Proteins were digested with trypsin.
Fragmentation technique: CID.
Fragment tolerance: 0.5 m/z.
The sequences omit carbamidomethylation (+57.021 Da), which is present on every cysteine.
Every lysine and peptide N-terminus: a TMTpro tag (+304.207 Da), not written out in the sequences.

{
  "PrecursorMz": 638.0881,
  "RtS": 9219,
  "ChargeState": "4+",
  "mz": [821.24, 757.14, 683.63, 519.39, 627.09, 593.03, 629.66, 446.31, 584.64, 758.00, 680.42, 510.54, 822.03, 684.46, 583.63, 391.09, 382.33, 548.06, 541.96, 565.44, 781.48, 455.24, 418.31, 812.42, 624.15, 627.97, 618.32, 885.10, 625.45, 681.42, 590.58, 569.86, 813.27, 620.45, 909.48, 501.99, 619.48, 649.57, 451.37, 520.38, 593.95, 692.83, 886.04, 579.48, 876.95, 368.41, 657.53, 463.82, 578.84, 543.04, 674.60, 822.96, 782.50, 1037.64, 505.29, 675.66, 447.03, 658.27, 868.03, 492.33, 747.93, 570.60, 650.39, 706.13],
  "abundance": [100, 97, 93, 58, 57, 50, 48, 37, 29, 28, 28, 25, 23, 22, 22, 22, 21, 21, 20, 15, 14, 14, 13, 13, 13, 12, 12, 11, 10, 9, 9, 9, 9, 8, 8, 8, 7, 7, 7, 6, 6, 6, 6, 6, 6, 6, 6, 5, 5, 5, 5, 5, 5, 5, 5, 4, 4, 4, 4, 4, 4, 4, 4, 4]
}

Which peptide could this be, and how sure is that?
  LFDTQQFLSELQAFAHHGR, probability 0.99

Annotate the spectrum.
418.31 b1 | 565.44 b2 | 583.63 y10++ | 590.58 y15+++ | 593.03 b7++ | 624.15 y16+++ | 627.09 y11++ | 680.42 b3 | 681.42 b3 isotope | 683.63 y12++ | 757.14 y13++ | 781.48 b4 | 782.50 b4 isotope | 821.24 y14++ | 885.10 y15++ | 909.48 b5 | 1037.64 b6